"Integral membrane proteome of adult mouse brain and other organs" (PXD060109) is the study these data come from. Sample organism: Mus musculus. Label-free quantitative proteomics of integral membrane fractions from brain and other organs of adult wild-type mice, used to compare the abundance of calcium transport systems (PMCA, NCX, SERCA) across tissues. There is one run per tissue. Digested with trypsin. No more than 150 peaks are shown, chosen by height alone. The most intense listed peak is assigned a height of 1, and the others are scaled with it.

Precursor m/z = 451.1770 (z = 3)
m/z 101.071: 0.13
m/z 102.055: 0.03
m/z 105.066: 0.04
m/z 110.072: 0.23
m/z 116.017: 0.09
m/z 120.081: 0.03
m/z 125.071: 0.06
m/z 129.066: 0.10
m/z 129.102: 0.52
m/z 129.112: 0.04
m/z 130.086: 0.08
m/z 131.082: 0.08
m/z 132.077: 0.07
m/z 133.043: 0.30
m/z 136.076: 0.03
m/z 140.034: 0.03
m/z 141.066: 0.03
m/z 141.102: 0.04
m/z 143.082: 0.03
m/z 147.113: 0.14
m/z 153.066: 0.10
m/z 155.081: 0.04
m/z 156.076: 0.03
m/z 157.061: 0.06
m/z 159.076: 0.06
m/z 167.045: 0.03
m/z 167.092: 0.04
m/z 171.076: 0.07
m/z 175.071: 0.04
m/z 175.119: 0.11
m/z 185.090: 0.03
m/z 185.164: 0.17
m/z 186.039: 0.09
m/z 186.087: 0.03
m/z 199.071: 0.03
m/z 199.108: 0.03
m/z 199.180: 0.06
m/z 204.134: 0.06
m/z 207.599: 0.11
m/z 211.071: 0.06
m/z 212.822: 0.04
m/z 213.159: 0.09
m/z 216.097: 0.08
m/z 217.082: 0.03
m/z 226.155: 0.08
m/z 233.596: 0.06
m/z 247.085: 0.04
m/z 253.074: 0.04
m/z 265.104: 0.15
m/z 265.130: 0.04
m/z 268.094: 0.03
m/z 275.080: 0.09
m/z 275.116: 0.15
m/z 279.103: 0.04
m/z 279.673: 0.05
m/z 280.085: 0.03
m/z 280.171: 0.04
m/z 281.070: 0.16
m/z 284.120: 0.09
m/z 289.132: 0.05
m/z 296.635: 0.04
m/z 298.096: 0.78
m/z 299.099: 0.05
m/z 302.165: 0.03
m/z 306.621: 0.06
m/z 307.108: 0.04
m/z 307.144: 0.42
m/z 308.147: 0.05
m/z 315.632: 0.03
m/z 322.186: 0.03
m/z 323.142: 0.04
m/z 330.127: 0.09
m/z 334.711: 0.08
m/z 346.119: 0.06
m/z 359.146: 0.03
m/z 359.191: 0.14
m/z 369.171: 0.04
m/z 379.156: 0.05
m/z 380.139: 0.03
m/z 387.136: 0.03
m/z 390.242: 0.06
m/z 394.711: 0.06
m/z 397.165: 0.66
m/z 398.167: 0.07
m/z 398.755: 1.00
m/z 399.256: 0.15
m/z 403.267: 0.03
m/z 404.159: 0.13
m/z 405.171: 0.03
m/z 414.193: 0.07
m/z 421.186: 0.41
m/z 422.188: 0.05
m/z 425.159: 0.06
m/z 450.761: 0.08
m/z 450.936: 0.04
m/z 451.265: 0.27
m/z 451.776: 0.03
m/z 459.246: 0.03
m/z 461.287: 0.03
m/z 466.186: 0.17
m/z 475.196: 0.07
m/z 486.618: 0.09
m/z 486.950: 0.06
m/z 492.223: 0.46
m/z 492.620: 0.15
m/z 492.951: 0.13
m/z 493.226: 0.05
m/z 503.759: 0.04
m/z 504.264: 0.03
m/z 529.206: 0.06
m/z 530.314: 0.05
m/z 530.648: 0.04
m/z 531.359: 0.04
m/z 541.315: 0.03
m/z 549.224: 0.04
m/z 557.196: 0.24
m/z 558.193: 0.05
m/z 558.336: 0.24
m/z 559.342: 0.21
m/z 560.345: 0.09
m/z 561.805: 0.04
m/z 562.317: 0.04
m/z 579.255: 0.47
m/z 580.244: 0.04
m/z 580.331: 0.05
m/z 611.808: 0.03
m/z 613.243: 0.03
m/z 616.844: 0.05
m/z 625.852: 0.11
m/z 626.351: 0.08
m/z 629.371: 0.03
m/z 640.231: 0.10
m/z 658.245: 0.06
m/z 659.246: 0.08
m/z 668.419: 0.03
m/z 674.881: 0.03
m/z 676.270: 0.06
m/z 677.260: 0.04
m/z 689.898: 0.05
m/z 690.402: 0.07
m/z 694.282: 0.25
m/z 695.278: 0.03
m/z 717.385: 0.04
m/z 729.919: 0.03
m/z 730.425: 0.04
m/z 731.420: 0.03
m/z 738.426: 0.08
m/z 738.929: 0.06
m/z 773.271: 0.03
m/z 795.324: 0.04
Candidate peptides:
- C[Carbamidomethyl]HVC[Carbamidomethyl]TN[Deamidated]SANC[Carbamidomethyl]K 99%
Mods: carbamidomethylation on C1, carbamidomethylation on C4, deamidation on N6 and carbamidomethylation on C10; Formula: C50H82N18O20S3; Backbone bonds with an ion: 9 of 10; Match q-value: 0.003; From protein: Lymphocyte antigen 6D (Ly6d, P35459); Protein positions: 23-33; Species: Mus musculus; Order not fixed by the main ion series: C1-H2
Peak annotations:
  110.07 immonium H
  129.10 y1-H2O
  130.09 y1-NH3
  131.08 int(SA-CO)
  133.04 a1
  141.07 int(SA-H2O)
  147.11 y1
  159.08 int(SA)
  186.09 int(AN)
  199.07 int(TN[Deamidated]-H2O)
  217.08 int(TN[Deamidated])
  247.09 int(NC[Carbamidomethyl]-CO)
  275.08 int(NC[Carbamidomethyl])
  279.10 b4++
  280.09 b2-H2O
  289.13 y2-H2O
  298.10 b2
  299.10 b2 isotope
  307.14 y2
  308.15 y2 isotope
  346.12 int(ANC[Carbamidomethyl])
  369.17 a3
  379.16 b3-H2O
  387.14 b6++
  397.17 b3
  398.17 b3 isotope
  404.16 y3-NH3
  421.19 y3
  422.19 y3 isotope
  475.20 y4-NH3
  492.22 y4
  493.23 y4 isotope
  557.20 b4
  579.26 y5
  640.23 b5-H2O
  658.25 b5
  676.27 y6-H2O
  677.26 y6-NH3
  694.28 y6
  773.27 b6
  795.32 y7